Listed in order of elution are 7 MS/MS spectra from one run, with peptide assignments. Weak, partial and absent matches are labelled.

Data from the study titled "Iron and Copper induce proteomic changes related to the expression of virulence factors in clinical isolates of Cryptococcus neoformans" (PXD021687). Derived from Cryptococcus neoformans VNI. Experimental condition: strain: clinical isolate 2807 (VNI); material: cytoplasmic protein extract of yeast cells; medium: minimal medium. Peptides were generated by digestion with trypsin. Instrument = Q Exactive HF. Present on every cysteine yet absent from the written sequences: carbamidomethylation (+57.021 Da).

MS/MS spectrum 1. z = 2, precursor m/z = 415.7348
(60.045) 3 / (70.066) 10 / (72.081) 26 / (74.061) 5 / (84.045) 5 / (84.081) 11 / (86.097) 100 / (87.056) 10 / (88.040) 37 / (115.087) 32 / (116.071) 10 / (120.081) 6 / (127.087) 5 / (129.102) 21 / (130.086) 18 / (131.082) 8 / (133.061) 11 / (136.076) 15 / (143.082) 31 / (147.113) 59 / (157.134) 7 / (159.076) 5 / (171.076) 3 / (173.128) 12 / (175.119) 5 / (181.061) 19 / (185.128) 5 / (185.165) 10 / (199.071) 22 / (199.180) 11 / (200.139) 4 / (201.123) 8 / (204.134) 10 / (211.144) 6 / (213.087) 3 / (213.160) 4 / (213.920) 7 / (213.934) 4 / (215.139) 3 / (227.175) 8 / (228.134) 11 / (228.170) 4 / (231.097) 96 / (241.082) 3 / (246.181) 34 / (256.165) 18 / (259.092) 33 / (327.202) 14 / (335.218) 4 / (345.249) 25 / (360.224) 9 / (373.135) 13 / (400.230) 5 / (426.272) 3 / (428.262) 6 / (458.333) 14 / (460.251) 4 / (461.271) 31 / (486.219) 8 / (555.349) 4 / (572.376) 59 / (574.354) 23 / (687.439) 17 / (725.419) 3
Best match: unknown

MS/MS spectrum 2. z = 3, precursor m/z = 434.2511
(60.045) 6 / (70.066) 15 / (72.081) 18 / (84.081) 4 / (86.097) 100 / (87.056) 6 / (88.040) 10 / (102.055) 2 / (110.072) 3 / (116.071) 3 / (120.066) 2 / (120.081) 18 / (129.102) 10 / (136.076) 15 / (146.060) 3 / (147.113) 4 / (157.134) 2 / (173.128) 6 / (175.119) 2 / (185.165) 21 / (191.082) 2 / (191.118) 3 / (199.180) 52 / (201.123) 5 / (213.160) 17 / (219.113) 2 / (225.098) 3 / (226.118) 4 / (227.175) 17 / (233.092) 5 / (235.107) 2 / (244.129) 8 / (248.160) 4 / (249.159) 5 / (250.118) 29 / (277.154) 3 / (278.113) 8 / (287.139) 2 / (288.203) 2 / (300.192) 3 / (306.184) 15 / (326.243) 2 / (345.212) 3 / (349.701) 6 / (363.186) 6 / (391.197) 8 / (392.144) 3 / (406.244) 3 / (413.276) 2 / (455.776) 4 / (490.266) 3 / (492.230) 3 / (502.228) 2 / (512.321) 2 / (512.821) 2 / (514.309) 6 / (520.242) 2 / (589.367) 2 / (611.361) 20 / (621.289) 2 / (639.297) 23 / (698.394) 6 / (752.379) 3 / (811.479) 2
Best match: NYLVLSPGGRPK
ID confidence: 0.99
Annotation:
(60.045) 6 "immonium S" / (70.066) 15 "immonium P" / (72.081) 18 "immonium V" / (84.081) 4 "immonium K-NH3" / (86.097) 100 "immonium L/I" / (87.056) 6 "a1" / (88.040) 10 "unknown" / (102.055) 2 "unknown" / (110.072) 3 "unknown" / (116.071) 3 "unknown" / (120.066) 2 "unknown" / (120.081) 18 "unknown" / (129.102) 10 "y1-H2O" / (136.076) 15 "immonium Y" / (146.060) 3 "unknown" / (147.113) 4 "y1" / (157.134) 2 "unknown" / (173.128) 6 "internal-LS-CO" / (175.119) 2 "unknown" / (185.165) 21 "internal-LV-CO" / (191.082) 2 "unknown" / (191.118) 3 "unknown" / (199.180) 52 "unknown" / (201.123) 5 "internal-LS" / (213.160) 17 "internal-LV" / (219.113) 2 "unknown" / (225.098) 3 "unknown" / (226.118) 4 "unknown" / (227.175) 17 "unknown" / (233.092) 5 "unknown" / (235.107) 2 "unknown" / (244.129) 8 "unknown" / (248.160) 4 "unknown" / (249.159) 5 "internal-YL-CO" / (250.118) 29 "a2" / (277.154) 3 "internal-YL" / (278.113) 8 "b2" / (287.139) 2 "unknown" / (288.203) 2 "unknown" / (300.192) 3 "internal-VLS" / (306.184) 15 "y6++" / (326.243) 2 "internal-LVL" / (345.212) 3 "unknown" / (349.701) 6 "y7++" / (363.186) 6 "unknown" / (391.197) 8 "b3" / (392.144) 3 "unknown" / (406.244) 3 "y8++" / (413.276) 2 "internal-LVLS" / (455.776) 4 "y9++" / (490.266) 3 "b4" / (492.230) 3 "unknown" / (502.228) 2 "unknown" / (512.321) 2 "y10++" / (512.821) 2 "y10++ isotope" / (514.309) 6 "y5" / (520.242) 2 "unknown" / (589.367) 2 "unknown" / (611.361) 20 "y6" / (621.289) 2 "unknown" / (639.297) 23 "unknown" / (698.394) 6 "y7" / (752.379) 3 "unknown" / (811.479) 2 "y8"

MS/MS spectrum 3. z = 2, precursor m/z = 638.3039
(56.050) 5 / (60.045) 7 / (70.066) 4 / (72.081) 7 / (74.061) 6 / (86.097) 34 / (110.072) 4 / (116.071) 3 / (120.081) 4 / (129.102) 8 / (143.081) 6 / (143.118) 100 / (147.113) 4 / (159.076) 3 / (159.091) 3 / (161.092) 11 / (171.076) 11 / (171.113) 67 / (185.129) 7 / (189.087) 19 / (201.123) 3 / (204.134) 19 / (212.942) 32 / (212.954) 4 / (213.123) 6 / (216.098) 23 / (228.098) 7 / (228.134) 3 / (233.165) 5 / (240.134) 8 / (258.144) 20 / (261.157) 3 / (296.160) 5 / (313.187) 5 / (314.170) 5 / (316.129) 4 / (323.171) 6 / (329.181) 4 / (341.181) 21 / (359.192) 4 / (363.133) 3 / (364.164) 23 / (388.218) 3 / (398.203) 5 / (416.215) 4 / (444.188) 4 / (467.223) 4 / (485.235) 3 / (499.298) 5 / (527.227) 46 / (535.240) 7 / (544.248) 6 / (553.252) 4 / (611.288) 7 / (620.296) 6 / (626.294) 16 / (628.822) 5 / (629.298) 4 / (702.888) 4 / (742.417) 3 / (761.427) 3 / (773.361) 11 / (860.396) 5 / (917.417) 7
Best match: GLSTGSFVYCGK
ID confidence: 0.99
Annotation:
(56.050) 5 "unknown" / (60.045) 7 "immonium S" / (70.066) 4 "unknown" / (72.081) 7 "immonium V" / (74.061) 6 "immonium T" / (86.097) 34 "immonium L/I" / (110.072) 4 "unknown" / (116.071) 3 "unknown" / (120.081) 4 "immonium F" / (129.102) 8 "y1-H2O" / (143.081) 6 "unknown" / (143.118) 100 "a2" / (147.113) 4 "y1" / (159.076) 3 "internal-TG" / (159.091) 3 "unknown" / (161.092) 11 "internal-ST-CO" / (171.076) 11 "internal-ST-H2O" / (171.113) 67 "b2" / (185.129) 7 "unknown" / (189.087) 19 "internal-ST" / (201.123) 3 "internal-LS" / (204.134) 19 "y2" / (212.942) 32 "unknown" / (212.954) 4 "unknown" / (213.123) 6 "unknown" / (216.098) 23 "unknown" / (228.098) 7 "unknown" / (228.134) 3 "unknown" / (233.165) 5 "unknown" / (240.134) 8 "b3-H2O" / (258.144) 20 "b3" / (261.157) 3 "unknown" / (296.160) 5 "unknown" / (313.187) 5 "unknown" / (314.170) 5 "unknown" / (316.129) 4 "unknown" / (323.171) 6 "unknown" / (329.181) 4 "unknown" / (341.181) 21 "b4-H2O" / (359.192) 4 "b4" / (363.133) 3 "unknown" / (364.164) 23 "y3" / (388.218) 3 "a5" / (398.203) 5 "b5-H2O" / (416.215) 4 "b5" / (444.188) 4 "unknown" / (467.223) 4 "unknown" / (485.235) 3 "b6-H2O" / (499.298) 5 "unknown" / (527.227) 46 "y4" / (535.240) 7 "unknown" / (544.248) 6 "y10-H2O++" / (553.252) 4 "y10++" / (611.288) 7 "unknown" / (620.296) 6 "unknown" / (626.294) 16 "y5" / (628.822) 5 "unknown" / (629.298) 4 "prec-H2O++" / (702.888) 4 "unknown" / (742.417) 3 "unknown" / (761.427) 3 "unknown" / (773.361) 11 "y6" / (860.396) 5 "y7" / (917.417) 7 "y8"

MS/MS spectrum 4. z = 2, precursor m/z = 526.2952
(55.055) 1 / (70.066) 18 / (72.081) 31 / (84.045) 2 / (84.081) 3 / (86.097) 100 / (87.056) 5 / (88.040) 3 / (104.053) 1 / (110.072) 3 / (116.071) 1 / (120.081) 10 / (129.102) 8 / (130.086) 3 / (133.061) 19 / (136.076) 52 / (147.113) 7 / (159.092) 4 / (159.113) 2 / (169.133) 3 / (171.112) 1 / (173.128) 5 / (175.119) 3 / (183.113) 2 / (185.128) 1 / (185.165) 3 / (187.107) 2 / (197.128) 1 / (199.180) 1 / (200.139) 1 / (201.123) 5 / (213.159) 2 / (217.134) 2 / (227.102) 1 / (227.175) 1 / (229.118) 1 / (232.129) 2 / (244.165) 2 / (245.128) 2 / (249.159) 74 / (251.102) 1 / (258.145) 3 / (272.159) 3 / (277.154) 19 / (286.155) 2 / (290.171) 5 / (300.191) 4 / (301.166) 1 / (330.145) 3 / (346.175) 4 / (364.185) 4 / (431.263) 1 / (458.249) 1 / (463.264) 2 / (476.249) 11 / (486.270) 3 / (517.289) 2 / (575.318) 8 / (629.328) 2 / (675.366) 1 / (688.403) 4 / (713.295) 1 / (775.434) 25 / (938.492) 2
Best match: LYSLVWE[Methyl]K
ID confidence: 0.90
Annotation:
(55.055) 1 "unknown" / (70.066) 18 "unknown" / (72.081) 31 "immonium V" / (84.045) 2 "unknown" / (84.081) 3 "immonium K-NH3" / (86.097) 100 "immonium L/I" / (87.056) 5 "unknown" / (88.040) 3 "unknown" / (104.053) 1 "unknown" / (110.072) 3 "unknown" / (116.071) 1 "unknown" / (120.081) 10 "unknown" / (129.102) 8 "y1-H2O" / (130.086) 3 "y1-NH3" / (133.061) 19 "unknown" / (136.076) 52 "immonium Y" / (147.113) 7 "y1" / (159.092) 4 "immonium W" / (159.113) 2 "unknown" / (169.133) 3 "unknown" / (171.112) 1 "unknown" / (173.128) 5 "internal-SL-CO" / (175.119) 3 "unknown" / (183.113) 2 "internal-SL-H2O" / (185.128) 1 "unknown" / (185.165) 3 "internal-LV-CO" / (187.107) 2 "unknown" / (197.128) 1 "unknown" / (199.180) 1 "unknown" / (200.139) 1 "unknown" / (201.123) 5 "internal-SL" / (213.159) 2 "internal-LV" / (217.134) 2 "unknown" / (227.102) 1 "unknown" / (227.175) 1 "unknown" / (229.118) 1 "unknown" / (232.129) 2 "unknown" / (244.165) 2 "unknown" / (245.128) 2 "unknown" / (249.159) 74 "a2" / (251.102) 1 "internal-YS" / (258.145) 3 "unknown" / (272.159) 3 "y2-H2O" / (277.154) 19 "b2" / (286.155) 2 "internal-VW" / (290.171) 5 "y2" / (300.191) 4 "internal-SLV" / (301.166) 1 "unknown" / (330.145) 3 "internal-WE[Methyl]" / (346.175) 4 "b3-H2O" / (364.185) 4 "b3" / (431.263) 1 "unknown" / (458.249) 1 "unknown" / (463.264) 2 "unknown" / (476.249) 11 "y3" / (486.270) 3 "internal-SLVW" / (517.289) 2 "prec-H2O++" / (575.318) 8 "y4" / (629.328) 2 "unknown" / (675.366) 1 "unknown" / (688.403) 4 "y5" / (713.295) 1 "unknown" / (775.434) 25 "y6" / (938.492) 2 "y7"

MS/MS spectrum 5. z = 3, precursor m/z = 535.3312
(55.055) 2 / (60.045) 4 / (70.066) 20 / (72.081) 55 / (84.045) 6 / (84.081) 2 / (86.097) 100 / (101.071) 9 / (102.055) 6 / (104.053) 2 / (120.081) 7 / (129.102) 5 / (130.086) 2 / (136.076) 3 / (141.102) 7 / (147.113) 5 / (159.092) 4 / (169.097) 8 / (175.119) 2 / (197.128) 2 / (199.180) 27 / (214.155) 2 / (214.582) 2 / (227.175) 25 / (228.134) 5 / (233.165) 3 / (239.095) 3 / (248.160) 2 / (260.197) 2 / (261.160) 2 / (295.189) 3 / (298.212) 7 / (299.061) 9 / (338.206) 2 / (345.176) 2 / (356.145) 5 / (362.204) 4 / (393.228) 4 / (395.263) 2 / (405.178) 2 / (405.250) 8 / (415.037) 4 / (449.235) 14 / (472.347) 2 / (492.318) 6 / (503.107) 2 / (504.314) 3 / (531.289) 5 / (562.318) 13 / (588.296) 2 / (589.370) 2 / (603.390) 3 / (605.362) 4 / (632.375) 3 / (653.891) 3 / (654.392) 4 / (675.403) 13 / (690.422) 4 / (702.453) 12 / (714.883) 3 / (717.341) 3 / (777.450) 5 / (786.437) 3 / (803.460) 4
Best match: LLAPPPLVQILSNTK
ID confidence: 0.99
Annotation:
(55.055) 2 "unknown" / (60.045) 4 "immonium S" / (70.066) 20 "immonium P" / (72.081) 55 "immonium V" / (84.045) 6 "immonium Q-NH3" / (84.081) 2 "immonium K-NH3" / (86.097) 100 "immonium L/I" / (101.071) 9 "immonium Q" / (102.055) 6 "unknown" / (104.053) 2 "unknown" / (120.081) 7 "unknown" / (129.102) 5 "y1-H2O" / (130.086) 2 "y1-NH3" / (136.076) 3 "unknown" / (141.102) 7 "internal-AP-CO" / (147.113) 5 "y1" / (159.092) 4 "unknown" / (169.097) 8 "internal-AP" / (175.119) 2 "unknown" / (197.128) 2 "unknown" / (199.180) 27 "a2" / (214.155) 2 "unknown" / (214.582) 2 "unknown" / (227.175) 25 "b2" / (228.134) 5 "internal-VQ" / (233.165) 3 "unknown" / (239.095) 3 "unknown" / (248.160) 2 "y2" / (260.197) 2 "unknown" / (261.160) 2 "unknown" / (295.189) 3 "unknown" / (298.212) 7 "b3" / (299.061) 9 "unknown" / (338.206) 2 "y6++" / (345.176) 2 "y3-NH3" / (356.145) 5 "unknown" / (362.204) 4 "y3" / (393.228) 4 "y7-H2O++" / (395.263) 2 "b4" / (405.178) 2 "unknown" / (405.250) 8 "internal-PPPL" / (415.037) 4 "unknown" / (449.235) 14 "y4" / (472.347) 2 "unknown" / (492.318) 6 "b5" / (503.107) 2 "unknown" / (504.314) 3 "internal-PPPLV" / (531.289) 5 "unknown" / (562.318) 13 "y5" / (588.296) 2 "unknown" / (589.370) 2 "b6" / (603.390) 3 "unknown" / (605.362) 4 "y11++" / (632.375) 3 "internal-PPPLVQ" / (653.891) 3 "y12++" / (654.392) 4 "y12++ isotope" / (675.403) 13 "y6" / (690.422) 4 "unknown" / (702.453) 12 "b7" / (714.883) 3 "unknown" / (717.341) 3 "unknown" / (777.450) 5 "unknown" / (786.437) 3 "y7-NH3" / (803.460) 4 "y7"

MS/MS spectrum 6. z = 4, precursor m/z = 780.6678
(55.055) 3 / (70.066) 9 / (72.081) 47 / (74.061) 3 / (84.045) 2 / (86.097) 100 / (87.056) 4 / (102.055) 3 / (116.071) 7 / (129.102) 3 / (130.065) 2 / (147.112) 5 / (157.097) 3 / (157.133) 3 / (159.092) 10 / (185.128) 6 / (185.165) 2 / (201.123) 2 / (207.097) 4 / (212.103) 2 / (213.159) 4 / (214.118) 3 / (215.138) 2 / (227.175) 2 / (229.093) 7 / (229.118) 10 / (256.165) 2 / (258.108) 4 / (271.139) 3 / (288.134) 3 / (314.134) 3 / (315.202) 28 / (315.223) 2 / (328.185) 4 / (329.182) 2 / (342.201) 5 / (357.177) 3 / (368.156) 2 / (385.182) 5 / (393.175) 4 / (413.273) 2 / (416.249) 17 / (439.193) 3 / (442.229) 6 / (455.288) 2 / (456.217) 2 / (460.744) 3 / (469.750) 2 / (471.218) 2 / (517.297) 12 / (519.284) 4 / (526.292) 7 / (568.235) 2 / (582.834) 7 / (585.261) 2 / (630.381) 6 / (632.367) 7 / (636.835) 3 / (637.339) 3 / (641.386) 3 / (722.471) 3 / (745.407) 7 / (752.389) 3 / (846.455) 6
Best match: LAE[Methyl]NPNVSVLLVEAGVNNPSEITDITTPAK
ID confidence: 0.40
Annotation:
(55.055) 3 "unknown" / (70.066) 9 "immonium P" / (72.081) 47 "immonium V" / (74.061) 3 "y1++" / (84.045) 2 "immonium E-H2O" / (86.097) 100 "immonium L/I" / (87.056) 4 "immonium N" / (102.055) 3 "immonium E" / (116.071) 7 "unknown" / (129.102) 3 "y1-H2O" / (130.065) 2 "unknown" / (147.112) 5 "y1" / (157.097) 3 "internal-GV" / (157.133) 3 "a2" / (159.092) 10 "unknown" / (185.128) 6 "b2" / (185.165) 2 "internal-VL-CO" / (201.123) 2 "y2-NH3" / (207.097) 4 "unknown" / (212.103) 2 "internal-NP" / (213.159) 4 "internal-VL" / (214.118) 3 "internal-NV" / (215.138) 2 "internal-IT" / (227.175) 2 "internal-LL" / (229.093) 7 "internal-NN" / (229.118) 10 "internal-VE" / (256.165) 2 "unknown" / (258.108) 4 "internal-E[Methyl]N" / (271.139) 3 "internal-GVN" / (288.134) 3 "unknown" / (314.134) 3 "internal-PSE" / (315.202) 28 "y3" / (315.223) 2 "unknown" / (328.185) 4 "b3" / (329.182) 2 "unknown" / (342.201) 5 "internal-LVE" / (357.177) 3 "internal-VEAG" / (368.156) 2 "unknown" / (385.182) 5 "internal-GVNN" / (393.175) 4 "unknown" / (413.273) 2 "internal-SVLL" / (416.249) 17 "y4" / (439.193) 3 "unknown" / (442.229) 6 "b4" / (455.288) 2 "internal-LLVE" / (456.217) 2 "unknown" / (460.744) 3 "unknown" / (469.750) 2 "unknown" / (471.218) 2 "unknown" / (517.297) 12 "y5" / (519.284) 4 "unknown" / (526.292) 7 "unknown" / (568.235) 2 "unknown" / (582.834) 7 "unknown" / (585.261) 2 "unknown" / (630.381) 6 "y6" / (632.367) 7 "unknown" / (636.835) 3 "y12++" / (637.339) 3 "y12++ isotope" / (641.386) 3 "unknown" / (722.471) 3 "unknown" / (745.407) 7 "y7" / (752.389) 3 "b7" / (846.455) 6 "y8"

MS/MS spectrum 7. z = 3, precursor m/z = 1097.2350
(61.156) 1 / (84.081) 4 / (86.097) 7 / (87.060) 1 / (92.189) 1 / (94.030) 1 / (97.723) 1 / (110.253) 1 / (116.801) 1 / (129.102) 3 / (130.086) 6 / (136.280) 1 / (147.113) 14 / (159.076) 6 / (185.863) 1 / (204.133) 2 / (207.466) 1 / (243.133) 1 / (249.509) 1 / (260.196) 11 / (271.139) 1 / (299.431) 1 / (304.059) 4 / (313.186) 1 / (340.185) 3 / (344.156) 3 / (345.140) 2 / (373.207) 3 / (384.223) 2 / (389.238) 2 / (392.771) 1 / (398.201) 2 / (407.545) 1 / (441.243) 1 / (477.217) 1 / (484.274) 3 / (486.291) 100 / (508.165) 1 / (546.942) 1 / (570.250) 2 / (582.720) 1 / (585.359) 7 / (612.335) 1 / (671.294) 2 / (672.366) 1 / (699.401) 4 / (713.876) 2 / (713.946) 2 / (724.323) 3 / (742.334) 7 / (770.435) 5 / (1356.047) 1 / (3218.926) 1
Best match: SAN[Deamidated]APQTAPSEIEQQIAQALLDLEANVPELK
ID confidence: 0.65
Other contenders: SANAPQ[Deamidated]TAPSEIEQQIAQALLDLEANVPELK (confidence 0.25)
Annotation (top candidate):
(61.156) 1 "unknown" / (84.081) 4 "immonium K-NH3" / (86.097) 7 "immonium L/I" / (87.060) 1 "unknown" / (92.189) 1 "unknown" / (94.030) 1 "unknown" / (97.723) 1 "unknown" / (110.253) 1 "unknown" / (116.801) 1 "unknown" / (129.102) 3 "y1-H2O" / (130.086) 6 "y1-NH3" / (136.280) 1 "unknown" / (147.113) 14 "y1" / (159.076) 6 "b2" / (185.863) 1 "unknown" / (204.133) 2 "unknown" / (207.466) 1 "unknown" / (243.133) 1 "internal-EI" / (249.509) 1 "unknown" / (260.196) 11 "y2" / (271.139) 1 "internal-AQA" / (299.431) 1 "unknown" / (304.059) 4 "unknown" / (313.186) 1 "internal-QIA" / (340.185) 3 "internal-PEL" / (344.156) 3 "unknown" / (345.140) 2 "b4" / (373.207) 3 "unknown" / (384.223) 2 "internal-IAQA" / (389.238) 2 "y3" / (392.771) 1 "unknown" / (398.201) 2 "internal-APQT" / (407.545) 1 "unknown" / (441.243) 1 "y8-H2O++" / (477.217) 1 "unknown" / (484.274) 3 "unknown" / (486.291) 100 "y4" / (508.165) 1 "unknown" / (546.942) 1 "unknown" / (570.250) 2 "b6" / (582.720) 1 "unknown" / (585.359) 7 "y5" / (612.335) 1 "unknown" / (671.294) 2 "b7" / (672.366) 1 "unknown" / (699.401) 4 "y6" / (713.876) 2 "unknown" / (713.946) 2 "unknown" / (724.323) 3 "b8-H2O" / (742.334) 7 "b8" / (770.435) 5 "y7" / (1356.047) 1 "unknown" / (3218.926) 1 "unknown"